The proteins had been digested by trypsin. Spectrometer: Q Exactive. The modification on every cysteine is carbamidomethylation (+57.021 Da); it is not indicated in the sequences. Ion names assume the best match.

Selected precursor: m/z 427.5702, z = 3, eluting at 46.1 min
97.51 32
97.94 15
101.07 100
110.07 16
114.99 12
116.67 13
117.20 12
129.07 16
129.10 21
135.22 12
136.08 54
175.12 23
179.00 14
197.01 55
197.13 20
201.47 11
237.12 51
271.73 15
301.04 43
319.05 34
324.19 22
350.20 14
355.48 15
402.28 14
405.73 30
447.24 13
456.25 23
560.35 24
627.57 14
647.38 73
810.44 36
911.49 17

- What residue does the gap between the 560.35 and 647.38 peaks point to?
  Observed 87.03, residue mass 87.03, matched to serine (S).

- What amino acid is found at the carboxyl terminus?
  R, arginine.

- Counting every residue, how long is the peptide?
  The peptide has 12 residues.

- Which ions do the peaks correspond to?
  a2 (101.07), b2 (129.07), imm Y (136.08), y1 (175.12), y6(2+) (324.19), y3 (402.28), y7(2+) (405.73), y8-18(2+) (447.24), y8(2+) (456.25), y5 (560.35), y6 (647.38), y7 (810.44), y8 (911.49)

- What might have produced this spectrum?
  #1 GAQLTYSGTVKR: secure, 99%

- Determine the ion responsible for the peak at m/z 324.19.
  The annotation at m/z 324.19 is y6(2+), which stands for the last 6 residues (SGTVKR), charge 2+.